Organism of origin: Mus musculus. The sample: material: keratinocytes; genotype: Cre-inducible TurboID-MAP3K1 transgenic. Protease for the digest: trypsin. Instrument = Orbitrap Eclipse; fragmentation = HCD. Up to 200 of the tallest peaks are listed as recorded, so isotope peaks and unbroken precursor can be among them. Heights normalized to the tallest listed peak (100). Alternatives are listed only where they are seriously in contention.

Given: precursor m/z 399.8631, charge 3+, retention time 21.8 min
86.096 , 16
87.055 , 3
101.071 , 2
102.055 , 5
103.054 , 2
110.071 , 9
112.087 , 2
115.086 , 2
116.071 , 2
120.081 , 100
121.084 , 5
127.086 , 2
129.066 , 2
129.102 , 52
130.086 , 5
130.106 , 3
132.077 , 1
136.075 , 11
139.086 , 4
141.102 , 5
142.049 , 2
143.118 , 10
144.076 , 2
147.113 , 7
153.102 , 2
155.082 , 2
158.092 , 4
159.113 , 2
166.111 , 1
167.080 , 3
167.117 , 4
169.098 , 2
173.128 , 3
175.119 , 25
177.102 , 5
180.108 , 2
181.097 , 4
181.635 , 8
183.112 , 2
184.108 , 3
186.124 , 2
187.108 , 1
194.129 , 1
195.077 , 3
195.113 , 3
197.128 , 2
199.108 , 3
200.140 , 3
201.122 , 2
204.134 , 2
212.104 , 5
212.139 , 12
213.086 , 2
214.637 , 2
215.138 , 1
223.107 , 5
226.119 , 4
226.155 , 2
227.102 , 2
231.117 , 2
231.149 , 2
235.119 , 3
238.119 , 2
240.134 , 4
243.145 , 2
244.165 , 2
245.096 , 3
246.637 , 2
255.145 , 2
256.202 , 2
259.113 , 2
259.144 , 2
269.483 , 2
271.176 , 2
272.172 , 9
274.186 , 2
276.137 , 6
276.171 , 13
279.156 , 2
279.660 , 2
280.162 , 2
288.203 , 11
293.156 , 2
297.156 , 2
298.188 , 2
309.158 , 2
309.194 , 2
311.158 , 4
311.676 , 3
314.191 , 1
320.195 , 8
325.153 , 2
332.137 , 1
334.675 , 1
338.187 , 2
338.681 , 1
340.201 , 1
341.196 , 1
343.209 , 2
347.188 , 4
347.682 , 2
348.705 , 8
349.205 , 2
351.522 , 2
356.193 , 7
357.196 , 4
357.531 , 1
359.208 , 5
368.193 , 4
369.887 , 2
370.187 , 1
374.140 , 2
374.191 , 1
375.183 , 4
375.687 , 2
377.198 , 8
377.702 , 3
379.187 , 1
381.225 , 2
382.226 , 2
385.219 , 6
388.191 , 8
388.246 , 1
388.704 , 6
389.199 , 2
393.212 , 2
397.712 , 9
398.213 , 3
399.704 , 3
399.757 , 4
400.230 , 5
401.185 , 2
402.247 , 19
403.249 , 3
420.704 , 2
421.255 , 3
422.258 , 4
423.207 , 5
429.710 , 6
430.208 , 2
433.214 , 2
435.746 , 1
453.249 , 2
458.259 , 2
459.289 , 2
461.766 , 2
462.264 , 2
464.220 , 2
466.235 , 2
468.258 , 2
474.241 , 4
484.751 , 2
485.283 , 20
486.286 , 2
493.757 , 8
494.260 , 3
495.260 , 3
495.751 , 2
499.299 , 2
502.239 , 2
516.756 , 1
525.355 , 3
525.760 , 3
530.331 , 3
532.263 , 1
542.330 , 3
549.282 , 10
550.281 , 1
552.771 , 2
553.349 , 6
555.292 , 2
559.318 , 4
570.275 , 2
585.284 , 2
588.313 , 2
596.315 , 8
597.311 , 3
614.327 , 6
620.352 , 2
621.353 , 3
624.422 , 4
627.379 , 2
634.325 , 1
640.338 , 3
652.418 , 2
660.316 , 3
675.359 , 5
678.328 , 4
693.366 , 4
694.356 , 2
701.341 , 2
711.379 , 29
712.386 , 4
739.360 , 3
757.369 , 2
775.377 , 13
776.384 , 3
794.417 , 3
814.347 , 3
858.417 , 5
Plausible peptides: {"FKM(ox)PEM(ox)NIR": "secure"}
Modified residues: oxidation on M3 and oxidation on M6 | Molecular formula: C51H84N14O15S2 | Calculated mass: 1196.5682 Da | Matched intensity: 41% | Bond coverage: 8 of 8 | Protein match: AHNAK nucleoprotein (Ahnak, E9Q616) | Residues: 805-813 | Precursor neutral mass: 1196.567 Da | Order not shown by the fragments: none
Ion assignments:
imm L/I: 86.096
imm N: 87.055
imm E: 102.055
imm R-NH3: 112.087
imm F: 120.081
imm F 13C: 121.084
y1-NH3: 158.092
y1: 175.119
b3 2+: 212.104
b2-NH3: 259.144
y2-NH3: 271.176
b2: 276.171
y2: 288.203
b5 2+: 325.153
y6-CH4SO 2+: 356.193
b3-CH4SO: 359.208
int M(ox)PE: 374.140
y6-H2O 2+: 379.187
y3-NH3: 385.219
y6 2+: 388.191
y3: 402.247
y3 13C: 403.249
b3: 423.207
y4-CH4SO: 485.283
y4-CH4SO 13C: 486.286
y8-CH4SO 2+: 493.757
y8-CH4SO 2+ 13C: 494.260
y8-H2O 2+: 516.756
y8 2+: 525.760
y4-NH3: 532.263
y4: 549.282
y4 13C: 550.281
y5-CH4SO: 614.327
y5-H2O: 660.316
y5: 678.328
y6-CH4SO: 711.379
y6-CH4SO 13C: 712.386
y6-H2O: 757.369
y6: 775.377
y6 13C: 776.384
y7-CH4SO: 858.417